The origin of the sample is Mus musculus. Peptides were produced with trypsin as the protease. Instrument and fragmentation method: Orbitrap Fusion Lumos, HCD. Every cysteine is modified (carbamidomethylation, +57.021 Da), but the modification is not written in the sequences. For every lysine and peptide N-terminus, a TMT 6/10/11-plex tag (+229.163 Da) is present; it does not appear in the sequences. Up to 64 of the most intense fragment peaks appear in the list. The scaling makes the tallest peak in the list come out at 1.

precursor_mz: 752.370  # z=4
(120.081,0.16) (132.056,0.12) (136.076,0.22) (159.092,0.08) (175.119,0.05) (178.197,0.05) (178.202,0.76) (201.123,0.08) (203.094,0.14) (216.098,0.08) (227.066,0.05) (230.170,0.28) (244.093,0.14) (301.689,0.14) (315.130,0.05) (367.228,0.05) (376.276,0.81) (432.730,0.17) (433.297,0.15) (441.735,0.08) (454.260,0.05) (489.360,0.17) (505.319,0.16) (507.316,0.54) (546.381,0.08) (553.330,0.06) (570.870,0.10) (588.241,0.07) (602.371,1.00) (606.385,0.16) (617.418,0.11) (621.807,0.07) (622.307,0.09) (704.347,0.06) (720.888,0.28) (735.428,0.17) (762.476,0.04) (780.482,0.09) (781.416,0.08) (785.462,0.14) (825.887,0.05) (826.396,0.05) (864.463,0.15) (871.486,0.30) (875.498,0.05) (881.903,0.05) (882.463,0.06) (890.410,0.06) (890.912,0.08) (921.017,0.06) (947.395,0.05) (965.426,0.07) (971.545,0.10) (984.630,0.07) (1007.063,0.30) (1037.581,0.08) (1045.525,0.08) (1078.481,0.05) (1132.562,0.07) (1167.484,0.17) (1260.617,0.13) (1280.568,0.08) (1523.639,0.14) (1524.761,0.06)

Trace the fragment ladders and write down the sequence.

Converting the precursor at m/z 752.370 (4+) to neutral mass gives 3005.451 Da.

Reading from the C-terminal end, the y series starts at water plus a proton (19.018):
y1 376.276: +357.258 = K(+229.16)
y2 507.316: +131.040 = M
y3 606.385: +99.069 = V
y4 735.428: +129.043 = E
y5 864.463: +129.035 = E
From: last y ion; to: whole peptide (MH+); difference: 2142.00 = a gap, not read here

b ladder as read from the N-terminus, with a proton (1.007) as the base:
b1 367.228: +366.221 = H with the terminal +229.16
b2 454.260: +87.032 = S
b3 553.330: +99.070 = V
b5 781.416: +228.086 = maybe M + P, or N + N; order not shown
b6 882.463: +101.047 = T
b7 1045.525: +163.062 = Y
b8 1132.562: +87.037 = S
b9 1260.617: +128.055 = Q

The complement of y 864.463 lies 882.39 from b 1260.617: a gap, not read here

These steps get as far as HSV{228.086}TYSQ{882.39}EEVMK, leaving the gaps open.

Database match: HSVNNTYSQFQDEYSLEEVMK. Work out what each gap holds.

228.086: NN, 228.086 by calculation
882.39: FQDEYSL, 882.376 by calculation
Total: 3005.448 Da calculated, 3005.451 Da from the precursor.

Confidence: confident, 99%
Identified fragments:
376.28 y1
507.32 y2
606.39 y3
735.43 y4
864.46 y5
367.23 b1
454.26 b2
553.33 b3
781.42 b5
882.46 b6
441.74 b6^2
1045.53 b7
1132.56 b8
1260.62 b9
704.35 b10^2
825.89 b12^2
890.41 b13^2
621.81 b9-H2O^2
881.90 b13-NH3^2
120.08 imm(F)
136.08 imm(Y)
230.17 cleaved tag
622.31 b9-H2O^2 13C
826.40 b12^2 13C
890.91 b13^2 13C